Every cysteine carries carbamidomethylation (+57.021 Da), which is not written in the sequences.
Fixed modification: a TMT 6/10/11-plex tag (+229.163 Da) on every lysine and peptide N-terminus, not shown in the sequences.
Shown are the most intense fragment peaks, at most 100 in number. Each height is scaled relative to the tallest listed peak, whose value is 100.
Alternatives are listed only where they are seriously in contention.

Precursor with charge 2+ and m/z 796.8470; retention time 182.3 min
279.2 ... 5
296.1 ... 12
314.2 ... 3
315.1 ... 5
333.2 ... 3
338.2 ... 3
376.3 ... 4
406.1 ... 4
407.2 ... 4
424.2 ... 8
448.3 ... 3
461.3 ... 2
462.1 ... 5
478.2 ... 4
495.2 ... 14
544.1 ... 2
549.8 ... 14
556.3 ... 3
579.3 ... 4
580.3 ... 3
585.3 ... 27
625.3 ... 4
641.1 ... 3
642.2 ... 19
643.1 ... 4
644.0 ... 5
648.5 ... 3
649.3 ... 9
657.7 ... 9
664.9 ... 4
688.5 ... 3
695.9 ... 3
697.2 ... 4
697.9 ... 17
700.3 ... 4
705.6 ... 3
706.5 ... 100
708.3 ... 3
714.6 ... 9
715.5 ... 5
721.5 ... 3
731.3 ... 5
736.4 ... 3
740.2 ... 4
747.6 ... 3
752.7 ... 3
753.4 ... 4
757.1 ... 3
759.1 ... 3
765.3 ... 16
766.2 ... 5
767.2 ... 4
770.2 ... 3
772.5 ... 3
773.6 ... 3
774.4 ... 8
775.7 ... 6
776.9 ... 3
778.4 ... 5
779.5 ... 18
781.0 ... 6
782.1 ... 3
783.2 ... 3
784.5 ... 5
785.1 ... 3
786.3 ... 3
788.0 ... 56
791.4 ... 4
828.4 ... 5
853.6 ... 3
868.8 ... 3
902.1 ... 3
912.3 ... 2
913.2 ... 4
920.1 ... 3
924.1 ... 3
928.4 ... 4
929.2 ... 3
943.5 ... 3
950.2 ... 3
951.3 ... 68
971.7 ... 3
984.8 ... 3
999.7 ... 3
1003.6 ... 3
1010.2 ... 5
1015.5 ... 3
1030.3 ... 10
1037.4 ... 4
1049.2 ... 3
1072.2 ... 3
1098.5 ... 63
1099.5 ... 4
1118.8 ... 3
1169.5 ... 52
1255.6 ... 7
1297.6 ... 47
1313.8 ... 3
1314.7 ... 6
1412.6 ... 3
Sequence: AM(ox)DSDWFAQNY - very high
Elemental formula: C68[13C]4H98N15[15N]O23S
Bond coverage: 8 of 10
Measured neutral mass: 1591.679 Da
Order not fixed by the main ion series: A1-M2, N10-Y11
Peak assignments:
296.1 → y2
406.1 → y3-H2O
407.2 → y3-NH3
424.2 → y3
448.3 → b2
478.2 → y4-NH3
495.2 → y4
625.3 → y5-NH3
642.2 → y5
643.1 → y5 isotope
765.3 → b5
766.2 → b5 isotope
788.0 → p-H2O^2+
828.4 → y6
943.5 → y7
951.3 → b6
1030.3 → y8
1098.5 → b7
1099.5 → b7 isotope
1169.5 → b8
1297.6 → b9

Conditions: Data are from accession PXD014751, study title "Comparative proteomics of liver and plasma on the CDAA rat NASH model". The sample is from Rattus norvegicus. Sample details: strain: Han Wistar (RjHan:WI); time: 12 weeks on diet; diet: CDAA and CSAA animals mixed in one TMT plex. The enzyme used for digestion was trypsin. The spectra come from Orbitrap Fusion Lumos, and fragmentation was by CID. Fragment masses are of low resolution, good to about 0.5 m/z.